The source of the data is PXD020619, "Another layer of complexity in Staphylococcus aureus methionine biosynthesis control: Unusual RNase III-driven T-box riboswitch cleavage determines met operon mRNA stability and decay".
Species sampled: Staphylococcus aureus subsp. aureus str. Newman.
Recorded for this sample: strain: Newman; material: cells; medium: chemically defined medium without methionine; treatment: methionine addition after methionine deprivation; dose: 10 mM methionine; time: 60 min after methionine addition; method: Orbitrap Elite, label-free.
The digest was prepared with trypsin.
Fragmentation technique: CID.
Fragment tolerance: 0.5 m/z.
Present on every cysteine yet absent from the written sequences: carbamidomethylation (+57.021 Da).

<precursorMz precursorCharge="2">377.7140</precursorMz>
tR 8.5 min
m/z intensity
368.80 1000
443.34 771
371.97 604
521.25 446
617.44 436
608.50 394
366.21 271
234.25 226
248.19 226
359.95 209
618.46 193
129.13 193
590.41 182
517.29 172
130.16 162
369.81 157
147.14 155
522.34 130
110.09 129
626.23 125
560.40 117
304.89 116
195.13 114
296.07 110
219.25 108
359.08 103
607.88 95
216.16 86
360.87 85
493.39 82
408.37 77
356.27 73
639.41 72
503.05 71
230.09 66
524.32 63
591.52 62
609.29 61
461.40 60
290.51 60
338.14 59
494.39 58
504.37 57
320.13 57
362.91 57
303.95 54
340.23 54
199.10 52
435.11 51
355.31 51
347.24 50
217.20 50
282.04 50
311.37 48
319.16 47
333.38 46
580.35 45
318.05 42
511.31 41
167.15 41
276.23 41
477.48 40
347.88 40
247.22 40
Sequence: HGVNISK (prob. 0.99)
Modifications: none; Calculated mass: 753.4133 Da; Precursor mass error: +0.1 ppm; Species: Staphylococcus aureus
Peak annotations:
y1+: 147.14
y2+: 234.25
y3+: 347.24
y4+: 461.40
y5+: 560.40
y6+: 617.44
b2+: 195.13
b4+: 408.37
b5+: 521.25
b6+: 608.50
b6++: 304.89
y1-H2O+: 129.13
y2-H2O+: 216.16
b3-H2O+: 276.23
b5-NH3+: 504.37
b6-H2O+: 590.41
a2+: 167.15
a6+: 580.35
p-H2O++: 368.80
b5+ iso1: 522.34
b6-H2O+ iso1: 591.52
y6+ iso1: 618.46